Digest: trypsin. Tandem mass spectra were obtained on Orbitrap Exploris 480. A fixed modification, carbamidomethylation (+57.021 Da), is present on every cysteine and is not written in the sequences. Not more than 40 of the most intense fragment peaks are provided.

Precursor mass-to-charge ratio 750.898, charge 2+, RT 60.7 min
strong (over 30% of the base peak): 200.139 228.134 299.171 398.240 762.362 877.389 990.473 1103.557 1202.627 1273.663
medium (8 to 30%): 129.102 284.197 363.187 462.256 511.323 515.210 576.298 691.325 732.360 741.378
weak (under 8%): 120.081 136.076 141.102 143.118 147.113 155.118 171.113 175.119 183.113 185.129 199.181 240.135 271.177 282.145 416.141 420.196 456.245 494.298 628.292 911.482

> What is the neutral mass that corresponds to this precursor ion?
In daltons, 1499.781, from (m/z − 1.00728) × 2.

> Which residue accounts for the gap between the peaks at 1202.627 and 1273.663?
Gap: 71.036 | Match: alanine (A) | Residue mass: 71.037

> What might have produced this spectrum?
NIAVLIDADNVSEK
P(correct): 0.99

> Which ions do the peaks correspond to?
- 129.102: y1-18
- 143.118: int(AV-28)
- 147.113: y1
- 171.113: int(AV)
- 185.129: int(IA)
- 200.139: a2
- 228.134: b2
- 271.177: a3
- 282.145: b3-17
- 284.197: int(IAV)
- 299.171: b3
- 363.187: y3
- 398.240: b4
- 416.141: int(DADN)
- 462.256: y4
- 494.298: b5-17
- 511.323: b5
- 576.298: y5
- 691.325: y6
- 762.362: y7
- 877.389: y8
- 990.473: y9
- 1103.557: y10
- 1202.627: y11
- 1273.663: y12

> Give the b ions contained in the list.
b2, b3, b4 and b5.

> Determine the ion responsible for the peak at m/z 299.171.
For m/z 299.171, the assignment is b3: the first 3 residues (NIA), charge 1+.

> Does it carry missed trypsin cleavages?
None.

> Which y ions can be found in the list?
y1, y3, y4, y5, y6, y7, y8, y9, y10, y11 and y12.